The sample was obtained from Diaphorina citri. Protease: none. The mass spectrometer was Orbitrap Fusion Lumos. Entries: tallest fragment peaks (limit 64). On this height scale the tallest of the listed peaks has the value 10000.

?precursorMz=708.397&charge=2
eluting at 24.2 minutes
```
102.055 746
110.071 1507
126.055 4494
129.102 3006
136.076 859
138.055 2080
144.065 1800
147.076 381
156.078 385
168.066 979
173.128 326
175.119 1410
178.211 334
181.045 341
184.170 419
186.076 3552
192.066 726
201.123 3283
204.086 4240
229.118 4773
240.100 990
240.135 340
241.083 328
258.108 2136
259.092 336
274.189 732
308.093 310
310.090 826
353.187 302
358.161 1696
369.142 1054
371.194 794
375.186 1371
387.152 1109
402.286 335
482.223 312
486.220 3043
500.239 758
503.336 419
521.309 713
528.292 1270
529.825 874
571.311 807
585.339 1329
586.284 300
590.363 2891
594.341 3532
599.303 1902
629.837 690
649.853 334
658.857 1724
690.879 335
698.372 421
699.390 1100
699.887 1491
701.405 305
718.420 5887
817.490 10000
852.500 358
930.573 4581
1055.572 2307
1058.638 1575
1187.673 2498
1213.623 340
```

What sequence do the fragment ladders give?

The precursor appears at m/z 708.397 with charge 2+; its neutral mass is 1414.779 Da.

y series read C-terminus first; origin at water plus a proton (19.018):
y1 175.119: +156.101 = R
y2 274.189: +99.070 = V
y3 402.286: +128.097 = K
y4 503.336: +101.050 = T
y5 590.363: +87.027 = S
y6 718.420: +128.057 = Q
y7 817.490: +99.070 = V
y8 930.573: +113.083 = L/I
y9 1058.638: +128.065 = Q
y10 1187.673: +129.035 = E
Step from the last y ion to MH+: 228.11 = perhaps D + L/I, or E + V (order unknown)

Stepping through the b ions from the N-terminus, beginning from a proton (1.007):
b2 229.118: +228.111 = perhaps D + L/I, or E + V, or M + P (order unknown)
b3 358.161: +129.043 = E
b4 486.220: +128.059 = Q
b5 599.303: +113.083 = L/I
b6 698.372: +99.069 = V

Sequence with mass gaps: {228.111}EQLVQSTKVR. I and L are not distinguished.

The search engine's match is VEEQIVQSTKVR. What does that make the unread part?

- VE: calculated 228.111, observed 228.111
Total: 1414.778 Da calculated, 1414.779 Da from the precursor.

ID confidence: confident
Ions assigned: imm. E 102.055 | y1 175.119 | a2 201.123 | b2 229.118 | int. EQ-H2O 240.100 | int. EE-H2O 241.083 | int. EQ 258.108 | int. EE 259.092 | y2 274.189 | b3 358.161 | int. EEQ-H2O 369.142 | int. EQI 371.194 | int. EEQ 387.152 | y3 402.286 | b4 486.220 | int. EEQI 500.239 | y4 503.336 | y9-NH3 2+ 521.309 | y9 2+ 529.825 | a5 571.311 | y10-H2O 2+ 585.339 | y5 590.363 | y10 2+ 594.341 | b5 599.303 | y11-H2O 2+ 649.853 | y11 2+ 658.857 | b6 698.372 | p-H2O 2+ 699.390 | p-NH3 2+ 699.887 | y6 718.420 | y7 817.490 | y8 930.573 | y9 1058.638 | y10 1187.673